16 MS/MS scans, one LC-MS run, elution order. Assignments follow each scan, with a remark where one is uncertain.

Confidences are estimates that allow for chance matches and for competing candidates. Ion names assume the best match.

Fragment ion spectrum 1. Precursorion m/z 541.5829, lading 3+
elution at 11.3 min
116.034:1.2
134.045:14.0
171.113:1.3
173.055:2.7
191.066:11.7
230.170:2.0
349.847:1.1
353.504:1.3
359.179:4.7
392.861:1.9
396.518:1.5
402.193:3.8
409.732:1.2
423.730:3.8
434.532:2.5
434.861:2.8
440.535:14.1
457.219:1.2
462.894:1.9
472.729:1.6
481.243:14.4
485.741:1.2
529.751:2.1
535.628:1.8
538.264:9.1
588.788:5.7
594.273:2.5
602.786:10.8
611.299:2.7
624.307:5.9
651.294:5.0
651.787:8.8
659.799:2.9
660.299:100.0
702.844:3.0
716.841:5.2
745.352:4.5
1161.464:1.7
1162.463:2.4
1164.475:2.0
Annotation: y1 +D 134.045 | y2 +G 191.066 | b5++ 423.730 | b6++ +D 481.243 | b7++ +N 538.264 | b8++ +E 602.786 | b9++ +D 660.299 | b10++ +L 716.841 | b11++ +G 745.352 | y1-H2O 116.034 | y2-H2O 173.055 | b6-NH3++ 472.729 | b7-NH3++ 529.751 | b8-NH3++ 594.273 | b9-H2O++ 651.294 | b9-NH3++ 651.787 | int LG 171.113 | intact tag 230.170
Best match: (+229.16)-GHREHDNEDLGD
Match probability: 0.99
Other contenders: none
From protein: Histidine rich calcium binding protein (Hrc, G5E8J6)
Protein positions: 117-128
Protein's organism: Mus musculus

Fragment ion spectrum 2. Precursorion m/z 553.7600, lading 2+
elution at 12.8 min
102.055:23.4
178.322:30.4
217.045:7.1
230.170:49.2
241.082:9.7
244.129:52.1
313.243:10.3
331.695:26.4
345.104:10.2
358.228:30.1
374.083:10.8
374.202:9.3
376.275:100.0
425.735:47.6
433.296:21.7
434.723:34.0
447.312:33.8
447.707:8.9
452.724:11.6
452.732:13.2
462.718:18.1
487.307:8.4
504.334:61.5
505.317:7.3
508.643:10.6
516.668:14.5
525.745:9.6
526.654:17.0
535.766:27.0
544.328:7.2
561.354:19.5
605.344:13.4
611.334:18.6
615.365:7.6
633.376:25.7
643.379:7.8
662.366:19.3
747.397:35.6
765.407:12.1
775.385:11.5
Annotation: y2 +PQ 244.129 | b1 +(+229.16)-Q 358.228 | b4-H3PO4 611.334 | b6-H3PO4 765.407 | intact tag 230.170
Best match: (+229.16)-QPSS(+79.97)PGPQ
Match probability: 0.35
Other contenders: (+229.16)-QPS(+79.97)SPGPQ, probability 0.10
The fragments leave the site open.

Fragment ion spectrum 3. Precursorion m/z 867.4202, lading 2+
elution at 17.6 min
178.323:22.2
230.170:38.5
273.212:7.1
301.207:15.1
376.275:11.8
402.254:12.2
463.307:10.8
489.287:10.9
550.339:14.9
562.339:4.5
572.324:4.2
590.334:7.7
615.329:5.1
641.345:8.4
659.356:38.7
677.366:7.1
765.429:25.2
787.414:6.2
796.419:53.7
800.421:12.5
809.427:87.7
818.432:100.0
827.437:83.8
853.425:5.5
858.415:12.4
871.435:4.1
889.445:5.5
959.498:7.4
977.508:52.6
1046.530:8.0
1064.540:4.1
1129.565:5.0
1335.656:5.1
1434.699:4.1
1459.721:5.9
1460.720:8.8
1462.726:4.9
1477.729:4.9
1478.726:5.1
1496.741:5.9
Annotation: y1 +K(+229.16) 376.275 | y2 +S 463.307 | y3 +S 550.339 | b1 +(+229.16)-A 301.207 | b2 +T 402.254 | b3 +S 489.287 | b4 +T 590.334 | b5 +S 677.366 | b7 +PN(+0.98) 889.445 | y7-H3PO4 959.498 | y8-H3PO4 1046.530 | y11-H3PO4 1335.656 | b4-H2O 572.324 | b5-H2O 659.356 | b7-H2O 871.435 | a1 273.212 | a4 562.339 | precursor-H3PO4++ 818.432 | precursor-H2O++ 858.415 | intact tag 230.170
Best match: (+229.16)-ATSTSPN(+0.98)S(+79.97)QSSK(+229.16)
Match probability: 0.90
Other contenders: none
From protein: Protein PRRC2C (Prrc2c, Q3TLH4)
Protein positions: 2642-2653
Protein's organism: Mus musculus

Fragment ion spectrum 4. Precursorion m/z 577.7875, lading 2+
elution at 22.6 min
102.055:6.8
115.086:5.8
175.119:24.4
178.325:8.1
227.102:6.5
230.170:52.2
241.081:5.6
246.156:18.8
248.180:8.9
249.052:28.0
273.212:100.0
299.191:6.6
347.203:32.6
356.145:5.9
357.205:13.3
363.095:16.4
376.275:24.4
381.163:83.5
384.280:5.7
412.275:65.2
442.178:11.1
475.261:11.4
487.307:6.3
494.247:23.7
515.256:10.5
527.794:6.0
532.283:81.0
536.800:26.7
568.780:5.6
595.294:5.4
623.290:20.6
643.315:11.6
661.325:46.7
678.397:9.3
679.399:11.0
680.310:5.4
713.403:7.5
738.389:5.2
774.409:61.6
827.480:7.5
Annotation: y1 +R 175.119 | y2 +A 246.156 | y3 +T 347.203 | y4 +Q 475.261 | y5 +G 532.283 | y6 +E 661.325 | y7 +L 774.409 | b1 +(+229.16)-C(+47.98) 381.163 | b2 +L 494.247 | b3 +E 623.290 | b4 +G 680.310 | y5-NH3 515.256 | y6-H2O 643.315 | a3 595.294 | precursor-H2O++ 568.780 | E immonium 102.055 | intact tag 230.170
Best match: (+229.16)-C(+47.98)LEGQTAR
Match probability: 0.90
Other contenders: none
From protein: Titin (Ttn, A2ASS6)
Protein positions: 1474-1481
Protein's organism: Mus musculus

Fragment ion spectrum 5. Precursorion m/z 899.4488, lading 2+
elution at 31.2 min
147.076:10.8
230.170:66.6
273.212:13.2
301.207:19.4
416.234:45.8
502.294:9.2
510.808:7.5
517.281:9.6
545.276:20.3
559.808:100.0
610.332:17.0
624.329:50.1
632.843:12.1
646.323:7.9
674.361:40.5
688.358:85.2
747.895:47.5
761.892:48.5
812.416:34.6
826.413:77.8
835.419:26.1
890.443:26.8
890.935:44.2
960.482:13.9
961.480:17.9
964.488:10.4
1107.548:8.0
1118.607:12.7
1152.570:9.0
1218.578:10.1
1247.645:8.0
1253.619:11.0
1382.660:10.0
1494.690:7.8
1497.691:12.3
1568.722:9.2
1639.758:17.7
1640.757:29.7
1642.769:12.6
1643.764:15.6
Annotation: y1 +Q 147.076 | y7 1152.570 | y8 +T 1253.619 | y9 +E 1382.660 | y10 +D 1497.691 | b1 +(+229.16)-A 301.207 | b2 +D 416.234 | b3 +E 545.276 | b4 +T 646.323 | b5++ +K(+229.16) 502.294 | b6 +D 1118.607 | b6++ 559.808 | b7 +E 1247.645 | b7++ 624.329 | b8++ +Q 688.358 | b9++ +F 761.892 | b10++ +E 826.413 | a1 273.212 | a3 517.281 | precursor-H2O++ 890.443 | precursor-NH3++ 890.935 | intact tag 230.170
Best match: (+229.16)-ADETK(+229.16)DEQFEQ
Match probability: 0.99
Other contenders: none
From protein: Myc box-dependent-interacting protein 1 (Bin1, O08539)
Protein positions: 36-46
Protein's organism: Mus musculus

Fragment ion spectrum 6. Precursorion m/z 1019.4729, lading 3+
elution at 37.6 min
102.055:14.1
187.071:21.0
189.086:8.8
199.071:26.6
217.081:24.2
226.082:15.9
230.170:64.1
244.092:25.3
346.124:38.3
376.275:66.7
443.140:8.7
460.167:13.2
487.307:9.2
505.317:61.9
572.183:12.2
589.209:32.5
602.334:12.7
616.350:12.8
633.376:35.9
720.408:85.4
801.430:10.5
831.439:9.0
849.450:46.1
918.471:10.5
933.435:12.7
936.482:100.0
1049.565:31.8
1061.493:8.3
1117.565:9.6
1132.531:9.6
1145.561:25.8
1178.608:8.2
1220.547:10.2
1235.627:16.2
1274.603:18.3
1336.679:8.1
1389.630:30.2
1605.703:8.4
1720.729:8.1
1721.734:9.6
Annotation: y1 +K(+229.16) 376.275 | y2 +E 505.317 | y3 +Q 633.376 | y4 +S 720.408 | y5 +E 849.450 | y6 +S 936.482 | y7 +L 1049.565 | y8 +E 1178.608 | y9 +G 1235.627 | y10 +T 1336.679 | y19++ 1220.547 | b8 1145.561 | b9 +E 1274.603 | b10 +D 1389.630 | b12 +SE 1605.703 | b13 +D 1720.729 | y2-H2O 487.307 | y3-NH3 616.350 | y5-H2O 831.439 | y6-H2O 918.471 | a8 1117.565 | int GE 187.071 | int SE-CO 189.086 | int SE-H2O 199.071 | int SE 217.081 | int EN-H2O 226.082 | int EN 244.092 | int EDT 346.124 | E immonium 102.055 | intact tag 230.170 | b13 isotope 1721.734
Best match: (+229.16)-SGENEAQK(+72.02)EDSEDTGELSESQEK(+229.16)
Match probability: 0.75
Other contenders: none

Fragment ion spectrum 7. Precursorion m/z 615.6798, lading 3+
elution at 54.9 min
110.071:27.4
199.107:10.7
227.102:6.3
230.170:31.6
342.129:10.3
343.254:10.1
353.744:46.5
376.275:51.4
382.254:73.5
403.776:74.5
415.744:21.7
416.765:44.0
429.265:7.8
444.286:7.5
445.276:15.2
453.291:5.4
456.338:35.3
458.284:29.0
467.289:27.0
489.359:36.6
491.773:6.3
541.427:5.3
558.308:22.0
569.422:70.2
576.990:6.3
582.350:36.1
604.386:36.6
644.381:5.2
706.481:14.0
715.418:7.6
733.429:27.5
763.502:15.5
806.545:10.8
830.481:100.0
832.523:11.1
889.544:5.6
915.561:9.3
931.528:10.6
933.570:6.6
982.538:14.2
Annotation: y1 +K(+229.16) 376.275 | y2 +I 489.359 | y3 +D 604.386 | y4 +E 733.429 | y5 +P 830.481 | y5++ 415.744 | y6 +T 931.528 | b1 +(+229.16)-L 343.254 | b2 +I 456.338 | b3 +I 569.422 | b4 +H 706.481 | b4++ 353.744 | b5 +G 763.502 | b5++ 382.254 | y4-H2O 715.418 | a3 541.427 | int TP 199.107 | int PE 227.102 | int PED 342.129 | H immonium 110.071 | intact tag 230.170
Best match: (+229.16)-LIIHGC(+45.99)TPEDIK(+229.16) via the M+2 peak
Match probability: 0.99
Other contenders: none
From protein: Titin (Ttn, A2ASS6)
Protein positions: 14130-14141
Protein's organism: Mus musculus

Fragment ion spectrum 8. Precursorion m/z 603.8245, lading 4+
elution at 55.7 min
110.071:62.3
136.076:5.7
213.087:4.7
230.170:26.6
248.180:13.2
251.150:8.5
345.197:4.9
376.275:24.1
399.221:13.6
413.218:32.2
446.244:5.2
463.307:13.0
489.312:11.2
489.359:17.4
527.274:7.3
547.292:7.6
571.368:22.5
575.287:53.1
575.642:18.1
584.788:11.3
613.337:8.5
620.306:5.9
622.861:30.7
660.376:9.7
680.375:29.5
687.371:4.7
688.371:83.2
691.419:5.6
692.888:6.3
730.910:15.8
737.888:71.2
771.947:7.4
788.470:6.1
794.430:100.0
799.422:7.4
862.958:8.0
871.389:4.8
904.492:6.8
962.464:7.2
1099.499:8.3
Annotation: y1 +K(+229.16) 376.275 | y2 +L 489.359 | y6 904.492 | y9++ +ALR 622.861 | y10++ +D 680.375 | y11++ +D 737.888 | y12++ +L 794.430 | y13++ +H 862.958 | y13+++ 575.642 | y14+++ +L 613.337 | b1 +(+229.16)-D 345.197 | b2 +T 446.244 | b3 +Q(+0.98) 575.287 | b4 +L 688.371 | b5++ +H 413.218 | b7++ +LD 527.274 | b8++ +D 584.788 | b9++ +A 620.306 | b15++ 962.464 | a3 547.292 | a4 660.376 | int LH 251.150 | H immonium 110.071 | intact tag 230.170
Best match: (+229.16)-DTQ(+0.98)LHLDDALRGQDDLK(+229.16)
Match probability: 0.99
Other contenders: none
From protein: Myosin-4 (Myh4, Q5SX39)
Protein positions: 1656-1672
Protein's organism: Mus musculus

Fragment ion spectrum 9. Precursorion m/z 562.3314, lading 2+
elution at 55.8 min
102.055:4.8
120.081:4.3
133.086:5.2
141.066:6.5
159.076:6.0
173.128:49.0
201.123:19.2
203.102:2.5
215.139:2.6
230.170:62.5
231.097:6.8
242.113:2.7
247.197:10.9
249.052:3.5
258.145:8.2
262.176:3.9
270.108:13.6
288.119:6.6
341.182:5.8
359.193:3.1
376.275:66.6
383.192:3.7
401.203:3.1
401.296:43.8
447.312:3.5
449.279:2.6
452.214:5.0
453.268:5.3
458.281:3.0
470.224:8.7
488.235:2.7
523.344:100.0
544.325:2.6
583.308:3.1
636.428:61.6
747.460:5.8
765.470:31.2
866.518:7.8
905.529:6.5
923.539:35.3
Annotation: y1 +K(+229.16) 376.275 | y2 +F 523.344 | y3 +L 636.428 | y4 +E 765.470 | y5 +T 866.518 | y6 +G 923.539 | b2 +SL 201.123 | b3 +G 258.145 | b4 +T 359.193 | b5 +E 488.235 | y4-H2O 747.460 | y6-H2O 905.529 | y6-H2O++ 453.268 | b4-H2O 341.182 | b5-H2O 470.224 | b6-H2O 583.308 | a2 173.128 | int GT-H2O 141.066 | int GT 159.076 | int TE-CO 203.102 | int TE 231.097 | int GTE-H2O 270.108 | int GTE 288.119 | int LGTE 401.203 | E immonium 102.055 | F immonium 120.081 | intact tag 230.170
Best match: SLGTELFK(+229.16)
Match probability: 0.99
Other contenders: none
From protein: Myosin-2 (Myh2, G3UW82)
Protein positions: 1483-1490
Protein's organism: Mus musculus

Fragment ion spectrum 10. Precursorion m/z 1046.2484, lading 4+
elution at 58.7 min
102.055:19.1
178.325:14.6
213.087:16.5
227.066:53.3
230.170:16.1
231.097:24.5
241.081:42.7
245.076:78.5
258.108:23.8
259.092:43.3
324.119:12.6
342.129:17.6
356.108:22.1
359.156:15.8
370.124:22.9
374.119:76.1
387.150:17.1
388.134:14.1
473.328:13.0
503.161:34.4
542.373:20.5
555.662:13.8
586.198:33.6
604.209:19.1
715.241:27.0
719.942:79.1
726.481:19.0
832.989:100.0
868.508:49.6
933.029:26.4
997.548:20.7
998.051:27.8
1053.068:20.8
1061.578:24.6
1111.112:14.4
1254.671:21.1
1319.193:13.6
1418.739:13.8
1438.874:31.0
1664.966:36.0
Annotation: y2 +PK(+229.16) 473.328 | y4 +PR 726.481 | y5++ +K(+229.16) 542.373 | y8 +PEE 1438.874 | y8++ 719.942 | y10 +PE 1664.966 | y10++ 832.989 | y10+++ 555.662 | y11++ +A 868.508 | y12++ +E 933.029 | y13++ +E 997.548 | y14++ +Q 1061.578 | y15++ +V 1111.112 | y14-NH3++ 1053.068 | int EEE-H2O 370.124 | int QEE 387.150 | int EEE 388.134 | E immonium 102.055 | intact tag 230.170 | y13++ isotope 998.051
Best match: (+229.16)-EQY(+79.97)EEEEEAQEEEVQEEAPEPEEK(+229.16)PRPK(+229.16)
Match probability: 0.90
Other contenders: none
From protein: Isoform B1e16 of Troponin T, fast skeletal muscle (Tnnt3, Q9QZ47-7)
Protein positions: 11-38
Protein's organism: Mus musculus

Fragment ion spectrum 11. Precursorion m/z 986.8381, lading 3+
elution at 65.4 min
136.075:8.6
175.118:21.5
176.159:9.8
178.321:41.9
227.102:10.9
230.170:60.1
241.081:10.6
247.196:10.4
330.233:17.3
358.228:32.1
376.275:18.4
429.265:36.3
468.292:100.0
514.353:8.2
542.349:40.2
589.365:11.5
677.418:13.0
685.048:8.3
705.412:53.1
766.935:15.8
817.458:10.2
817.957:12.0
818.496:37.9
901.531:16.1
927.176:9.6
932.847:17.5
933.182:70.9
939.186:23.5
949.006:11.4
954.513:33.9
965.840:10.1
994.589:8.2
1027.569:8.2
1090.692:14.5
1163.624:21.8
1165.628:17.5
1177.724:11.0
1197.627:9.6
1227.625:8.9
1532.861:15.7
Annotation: y1 +R 175.118 | y4 +PPV 468.292 | b1 +(+229.16)-Q 358.228 | b2 +A 429.265 | b3 +L 542.349 | b4 +Y 705.412 | b5 +L 818.496 | b8 +M(+15.99)FD 1227.625 | y8-H3PO4 1090.692 | y9-H3PO4 1177.724 | y9-H3PO4++ 589.365 | y12-H3PO4 1532.861 | y12-H3PO4++ 766.935 | y13-H3PO4++ 817.458 | b6-CH4SO 901.531 | b8-CH4SO 1163.624 | a1 330.233 | a3 514.353 | a4 677.418 | int PQ(+0.98) 227.102 | Y immonium 136.075 | intact tag 230.170 | y13-H3PO4++ isotope 817.957
Best match: (+229.16)-QALYLM(+15.99)FDTPQ(+0.98)ESPVK(+229.16)S(+79.97)PPVR
Match probability: 0.90
Other contenders: none
From protein: Transforming acidic coiled-coil-containing protein 2 (Tacc2, Q9JJG0)
Protein positions: 747-767
Protein's organism: Mus musculus

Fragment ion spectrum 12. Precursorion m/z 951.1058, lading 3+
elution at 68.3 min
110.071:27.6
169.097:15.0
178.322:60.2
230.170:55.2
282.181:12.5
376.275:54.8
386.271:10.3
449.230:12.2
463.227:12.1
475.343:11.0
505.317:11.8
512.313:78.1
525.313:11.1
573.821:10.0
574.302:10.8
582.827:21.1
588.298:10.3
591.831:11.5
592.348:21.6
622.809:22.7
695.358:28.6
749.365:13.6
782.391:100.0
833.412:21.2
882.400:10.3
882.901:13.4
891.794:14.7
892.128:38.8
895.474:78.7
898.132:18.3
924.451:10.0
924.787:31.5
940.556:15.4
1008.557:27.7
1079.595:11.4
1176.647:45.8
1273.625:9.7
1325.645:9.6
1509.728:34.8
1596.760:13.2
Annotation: y1 +K(+229.16) 376.275 | y2 +E 505.317 | y3 +S 592.348 | b1 +(+229.16)-R 386.271 | y15-NH3++ 882.400 | intact tag 230.170 | y15-NH3++ isotope 882.901
Best match: (+229.16)-RTGGPAY(+79.97)GPSSDPSTASETESEK(+229.16) via the M+2 peak
Match probability: 0.40
Other contenders: (+229.16)-RTGGPAYGPSSDPSTASET(+79.97)ESEK(+229.16) via the M+2 peak, probability 0.05; (+229.16)-RTGGPAYGPSS(+79.97)DPSTASETESEK(+229.16) via the M+2 peak, probability 0.05
The fragments leave the site open.

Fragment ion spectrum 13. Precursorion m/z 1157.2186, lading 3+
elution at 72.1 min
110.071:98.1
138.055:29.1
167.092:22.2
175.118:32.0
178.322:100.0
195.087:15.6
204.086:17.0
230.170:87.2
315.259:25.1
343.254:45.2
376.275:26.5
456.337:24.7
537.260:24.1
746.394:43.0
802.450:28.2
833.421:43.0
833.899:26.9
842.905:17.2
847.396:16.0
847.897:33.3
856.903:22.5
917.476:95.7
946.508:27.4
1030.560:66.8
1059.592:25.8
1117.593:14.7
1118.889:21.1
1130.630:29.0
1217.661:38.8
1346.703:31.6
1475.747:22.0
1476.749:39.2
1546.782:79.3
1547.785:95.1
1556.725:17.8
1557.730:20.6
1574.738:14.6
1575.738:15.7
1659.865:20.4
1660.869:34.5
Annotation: y1 +R 175.118 | y6 746.394 | y7 +S 833.421 | y8 +L 946.508 | y9 +L 1059.592 | y10 +A 1130.630 | y11 +S 1217.661 | y12 +E 1346.703 | y13 +E 1475.747 | y14 +A 1546.782 | y15 +I 1659.865 | b1 +(+229.16)-L 343.254 | b2 +L 456.337 | b6 802.450 | b7 +D 917.476 | b8 +L 1030.560 | b9 +S 1117.593 | b14-H3PO4 1574.738 | a1 315.259 | int GH-CO 167.092 | int GH 195.087 | H immonium 110.071 | intact tag 230.170 | y13 isotope 1476.749 | y14 isotope 1547.785 | b14-H3PO4 isotope 1575.738 | y15 isotope 1660.869
Best match: (+229.16)-LLGSSDDLSSDS(+79.97)EGHIAEESALLSPQQAFR via the M+1 peak
Match probability: 0.60
Other contenders: (+229.16)-LLGSSDDLSS(+79.97)DSEGHIAEESALLSPQQAFR via the M+1 peak, probability 0.35
The fragments leave the site open.
From protein: TBC1 domain family member 1 (Tbc1d1, Q60949)
Protein positions: 556-585
Protein's organism: Mus musculus

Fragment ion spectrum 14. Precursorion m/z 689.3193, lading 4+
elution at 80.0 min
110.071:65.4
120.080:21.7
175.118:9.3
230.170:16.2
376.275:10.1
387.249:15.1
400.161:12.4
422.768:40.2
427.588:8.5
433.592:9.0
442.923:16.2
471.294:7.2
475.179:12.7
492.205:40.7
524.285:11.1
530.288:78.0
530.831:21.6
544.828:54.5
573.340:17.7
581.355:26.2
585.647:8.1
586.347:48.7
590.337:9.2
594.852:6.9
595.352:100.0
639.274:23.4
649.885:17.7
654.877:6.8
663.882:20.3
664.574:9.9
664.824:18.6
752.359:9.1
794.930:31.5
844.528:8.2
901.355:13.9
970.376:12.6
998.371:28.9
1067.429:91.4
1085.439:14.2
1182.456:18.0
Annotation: y1 +R 175.118 | y4 +PAC(+45.99) 492.205 | y5 +F 639.274 | y6 +L 752.359 | y7 +C(+45.99) 901.355 | b3++ +(+229.16)-GK(+229.16)E 387.249 | b4 +A 844.528 | b4++ 422.768 | b5++ +P 471.294 | b6++ +F 544.828 | b7++ +T 595.352 | b8++ +H 663.882 | b8+++ 442.923 | b10++ +FD 794.930 | b10+++ 530.288 | y4-NH3 475.179 | y8-H3PO4 970.376 | y9-H3PO4 1067.429 | y10-H3PO4 1182.456 | b7-H2O++ 586.347 | b8-H2O++ 654.877 | precursor-H3PO4++++ 664.574 | int HFD 400.161 | H immonium 110.071 | F immonium 120.080 | intact tag 230.170 | precursor-H3PO4++++ isotope 664.824
Best match: (+229.16)-GK(+229.16)EAPFTHFDPS(+79.97)C(+45.99)LFPAC(+45.99)R via the M+1 peak
Match probability: 0.99
Other contenders: none
From protein: Carbonic anhydrase 3 (Ca3, P16015)
Protein positions: 170-188
Protein's organism: Mus musculus

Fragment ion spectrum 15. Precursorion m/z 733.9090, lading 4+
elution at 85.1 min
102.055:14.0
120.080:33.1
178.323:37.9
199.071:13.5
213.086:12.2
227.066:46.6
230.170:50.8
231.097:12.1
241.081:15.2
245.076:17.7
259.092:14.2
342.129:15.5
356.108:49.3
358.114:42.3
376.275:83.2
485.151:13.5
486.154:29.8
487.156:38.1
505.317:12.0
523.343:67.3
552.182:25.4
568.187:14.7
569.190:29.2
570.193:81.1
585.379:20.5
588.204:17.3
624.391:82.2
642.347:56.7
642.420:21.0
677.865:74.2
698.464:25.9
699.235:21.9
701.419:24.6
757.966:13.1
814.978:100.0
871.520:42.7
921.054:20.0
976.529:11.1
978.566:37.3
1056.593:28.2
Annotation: y1 +K(+229.16) 376.275 | y2 +F 523.343 | y3 +T 624.391 | b3 +(+229.16)-LEL 585.379 | b4 +L 698.464 | b7++ +IDK(+229.16) 642.420 | b10++ +TEN(+0.98) 814.978 | b11++ +L 871.520 | b12++ +V 921.054 | b13++ +D 978.566 | b15-H3PO4++ 1056.593 | int TE-H2O 213.086 | int EN(+0.98)-H2O 227.066 | int TE 231.097 | int EN(+0.98) 245.076 | E immonium 102.055 | F immonium 120.080 | intact tag 230.170
Best match: (+229.16)-LELLIDK(+229.16)TEN(+0.98)LVDS(+79.97)SVTFK(+229.16)
Match probability: 0.80
Other contenders: none

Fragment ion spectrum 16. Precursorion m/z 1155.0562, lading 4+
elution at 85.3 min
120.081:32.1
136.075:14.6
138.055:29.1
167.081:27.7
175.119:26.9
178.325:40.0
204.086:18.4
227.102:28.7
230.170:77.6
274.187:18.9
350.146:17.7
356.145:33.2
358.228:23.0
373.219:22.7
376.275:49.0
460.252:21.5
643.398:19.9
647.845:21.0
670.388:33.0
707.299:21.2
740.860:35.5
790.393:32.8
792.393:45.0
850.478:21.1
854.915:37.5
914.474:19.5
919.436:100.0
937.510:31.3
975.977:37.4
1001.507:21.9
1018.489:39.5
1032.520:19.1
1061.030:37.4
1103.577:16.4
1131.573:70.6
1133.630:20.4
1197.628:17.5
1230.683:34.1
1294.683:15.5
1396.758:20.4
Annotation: y1 +R 175.119 | y3 +PT 373.219 | y4 +S 460.252 | y6 +PL 670.388 | y8 +PM(+15.99) 914.474 | y9 +S 1001.507 | y11 +PV 1197.628 | y12 +P 1294.683 | y12++ 647.845 | b1 +(+229.16)-Q 358.228 | b4 +LTA 643.398 | b5 +C(+45.99) 792.393 | b7 +PE 1018.489 | b8 +L 1131.573 | b11++ +PHN(+0.98) 740.860 | b12++ +V 790.393 | y8-CH4SO 850.478 | y9-CH4SO 937.510 | y11-CH4SO 1133.630 | y12-CH4SO 1230.683 | a8 1103.577 | int PHN(+0.98) 350.146 | int PEE 356.145 | intact tag 230.170
Best match: (+229.16)-QLTAC(+45.99)PELPHN(+0.98)VQEILGLAQPEEPS(+79.97)SPSPPVSPM(+15.99)PLSPTR via the M+1 peak
Match probability: 0.80
Other contenders: none

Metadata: The sample was sourced from Mus musculus. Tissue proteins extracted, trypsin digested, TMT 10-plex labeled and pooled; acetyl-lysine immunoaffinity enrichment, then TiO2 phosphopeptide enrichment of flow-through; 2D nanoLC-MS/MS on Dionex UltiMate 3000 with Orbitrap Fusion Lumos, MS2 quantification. Sample details: strain: C57BL/6J; material: quadriceps muscle; extract: TiO2 phosphopeptide enrichment (acetyl-lysine flow-through); sex: female; mixed groups: young, aged, aged + Corylin, pooled reference. The protease used was trypsin. Source instrument: Orbitrap Fusion Lumos.